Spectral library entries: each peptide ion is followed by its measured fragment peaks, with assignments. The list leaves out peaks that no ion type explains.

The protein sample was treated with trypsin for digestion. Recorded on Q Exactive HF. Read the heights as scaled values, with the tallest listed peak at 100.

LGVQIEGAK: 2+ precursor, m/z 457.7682
<peaks>
mass:101.071, h:12, label:imm(Q)
mass:129.102, h:52, label:y1-H2O
mass:130.085, h:24, label:y1-NH3
mass:143.117, h:15, label:a2
mass:147.112, h:39, label:y1
mass:171.112, h:40, label:b2
mass:270.179, h:7, label:b3
mass:275.170, h:53, label:y3
mass:285.155, h:21, label:int(GVQ)
mass:300.156, h:10, label:int(IEG)
mass:314.177, h:8, label:y6-H2O++
mass:371.191, h:10, label:int(QIE)
mass:386.202, h:17, label:y4-H2O
mass:398.237, h:6, label:b4
mass:404.213, h:47, label:y4
mass:517.297, h:62, label:y5
mass:627.343, h:21, label:y6-H2O
mass:628.331, h:46, label:y6-NH3
mass:645.356, h:59, label:y6
mass:744.419, h:33, label:y7
mass:801.443, h:100, label:y8
</peaks>
Confidence: 0.99

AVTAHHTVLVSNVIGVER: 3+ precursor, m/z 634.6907
<peaks>
mass:102.055, h:7, label:imm(E)
mass:110.071, h:23, label:imm(H)
mass:143.117, h:46, label:a2
mass:155.081, h:7, label:int(TA-H2O)
mass:171.112, h:20, label:b2
mass:173.091, h:17, label:int(TA)
mass:175.118, h:41, label:y1
mass:185.164, h:12, label:int(VL-CO)
mass:202.081, h:15, label:int(SN)
mass:213.159, h:6, label:int(VL)
mass:287.134, h:6, label:y2-NH3
mass:301.152, h:10, label:int(VSN)
mass:304.162, h:11, label:y2
mass:350.680, h:8, label:b7-H2O++
mass:359.683, h:24, label:b7++
mass:400.214, h:15, label:b8-H2O++
mass:403.232, h:5, label:y3
mass:409.218, h:36, label:b8++
mass:456.753, h:8, label:b9-H2O++
mass:460.249, h:75, label:y4
mass:465.760, h:38, label:b9++
mass:480.253, h:8, label:b5
mass:515.292, h:13, label:b10++
mass:549.803, h:16, label:b11-H2O++
mass:556.304, h:6, label:y5-NH3
mass:558.804, h:8, label:b11++
mass:573.334, h:100, label:y5
mass:606.822, h:8, label:b12-H2O++
mass:607.325, h:10, label:b12-NH3++
mass:615.829, h:8, label:b12++
mass:617.315, h:14, label:b6
mass:665.365, h:5, label:b13++
mass:672.402, h:23, label:y6
mass:700.348, h:8, label:b7-H2O
mass:718.360, h:15, label:b7
mass:786.446, h:26, label:y7
mass:799.417, h:16, label:b8-H2O
mass:817.430, h:26, label:b8
mass:856.450, h:10, label:y8-NH3
mass:873.477, h:62, label:y8
mass:930.508, h:25, label:b9
mass:972.541, h:19, label:y9
mass:1029.568, h:8, label:b10
mass:1085.624, h:10, label:y10
mass:1285.734, h:5, label:y12
</peaks>
Confidence: 0.99

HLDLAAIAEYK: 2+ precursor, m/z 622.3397
<peaks>
mass:102.055, h:12, label:imm(E)
mass:110.071, h:91, label:imm(H)
mass:129.102, h:57, label:y1-H2O
mass:130.086, h:24, label:y1-NH3
mass:136.075, h:49, label:imm(Y)
mass:147.112, h:37, label:y1
mass:223.155, h:40, label:a2
mass:251.149, h:32, label:b2
mass:256.165, h:9, label:int(LAA)
mass:310.176, h:24, label:y2
mass:366.178, h:9, label:b3
mass:371.191, h:12, label:int(DLAA)
mass:510.252, h:8, label:y4
mass:550.294, h:10, label:b5
mass:603.335, h:100, label:b6-H2O
mass:605.320, h:15, label:y5-H2O
mass:694.366, h:8, label:y6
mass:734.421, h:11, label:b7
mass:993.511, h:16, label:y9
</peaks>
Confidence: 0.99

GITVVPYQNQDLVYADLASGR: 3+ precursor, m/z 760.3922
<peaks>
mass:101.071, h:22, label:imm(Q)
mass:136.075, h:62, label:imm(Y)
mass:143.117, h:33, label:a2
mass:171.112, h:21, label:b2
mass:175.118, h:100, label:y1
mass:244.164, h:34, label:a3
mass:254.150, h:43, label:b3-H2O
mass:272.160, h:40, label:b3
mass:300.155, h:17, label:int(ADL)
mass:319.170, h:16, label:y3
mass:350.130, h:14, label:int(YAD)
mass:353.218, h:60, label:b4-H2O
mass:371.229, h:26, label:b4
mass:389.182, h:19, label:int(PYQ)
mass:390.212, h:20, label:y4
mass:503.292, h:51, label:y5
mass:618.317, h:40, label:y6
mass:689.354, h:59, label:y7
mass:746.308, h:43, label:int(PYQNQD)
mass:852.411, h:98, label:y8
mass:951.488, h:43, label:y9
mass:1064.561, h:18, label:y10
mass:1179.589, h:23, label:y11
</peaks>
Confidence: 0.99